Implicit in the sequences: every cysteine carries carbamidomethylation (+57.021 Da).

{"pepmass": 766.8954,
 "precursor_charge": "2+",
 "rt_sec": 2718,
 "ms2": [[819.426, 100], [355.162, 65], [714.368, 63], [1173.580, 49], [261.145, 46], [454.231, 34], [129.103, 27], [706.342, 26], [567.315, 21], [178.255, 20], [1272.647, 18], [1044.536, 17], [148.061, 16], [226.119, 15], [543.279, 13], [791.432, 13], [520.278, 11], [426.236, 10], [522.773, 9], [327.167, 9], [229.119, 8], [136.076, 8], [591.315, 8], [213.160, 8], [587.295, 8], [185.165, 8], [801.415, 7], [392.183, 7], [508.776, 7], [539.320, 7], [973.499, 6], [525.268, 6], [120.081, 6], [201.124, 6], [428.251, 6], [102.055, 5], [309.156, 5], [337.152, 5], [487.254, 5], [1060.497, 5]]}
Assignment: LDAKDYIPGAEVLE
ID confidence: 0.99
Calculated mass: 1531.7770 Da | Mass error: -0.5 ppm | Intensity explained: 85% | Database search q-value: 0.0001 | From protein: Protein SDA1 homolog (SDAD1, Q9NVU7) | Organism: Homo sapiens | Neutral mass: 1531.776 Da
Assignments: y1 148.06; y2 261.15; y7 714.37; b2 229.12; b4 428.25; b5 543.28; b6 706.34; b7 819.43; b9 973.50; b9²⁺ 487.25; b10 1044.54; b10²⁺ 522.77; b11 1173.58; b11²⁺ 587.30; b12 1272.65; b5-H2O 525.27; b7-H2O 801.42; a2 201.12; a7 791.43; internal VL-CO 185.17; internal VL 213.16; internal PGA 226.12; internal PGAE 355.16; internal DYI 392.18; internal PGAEV 454.23; internal KDYI 520.28; internal PGAEVL 567.32; imm. E 102.06; imm. Y 136.08

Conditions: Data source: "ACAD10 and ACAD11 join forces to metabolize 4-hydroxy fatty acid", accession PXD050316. The sample material stems from Homo sapiens. The sample: material: cell lysate affinity pull-down; extract: anti-HA pull-down. Enzymatic digestion was performed using Glu-C. Spectra from Orbitrap Fusion Lumos, fragmentation method HCD.